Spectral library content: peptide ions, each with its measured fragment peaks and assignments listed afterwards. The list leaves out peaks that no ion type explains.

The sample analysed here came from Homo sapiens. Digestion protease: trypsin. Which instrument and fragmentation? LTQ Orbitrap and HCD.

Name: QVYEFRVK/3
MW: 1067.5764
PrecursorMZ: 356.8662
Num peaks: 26
120.082 113 imm. F
129.103 105 y1-H2O
130.087 95 y1-NH3
136.077 999 imm. Y
147.114 81 y1
200.140 50 a2
210.126 157 b2-H2O
246.184 26 y2
256.180 34 int RV
265.121 176 int YE-CO
275.182 108 y4++
293.116 62 int YE
304.179 75 int FR
330.698 150 y5-H2O++
350.866 78 parent-H2O+++
373.191 88 b3-H2O
385.260 76 y3-NH3
402.286 80 y3
403.210 160 b6-H2O++
502.233 75 b4-H2O
532.327 69 y4-NH3
549.356 422 y4
596.289 87 int YEFR
660.390 61 y5-H2O
678.400 328 y5
841.467 64 y6
Conf.: almost certain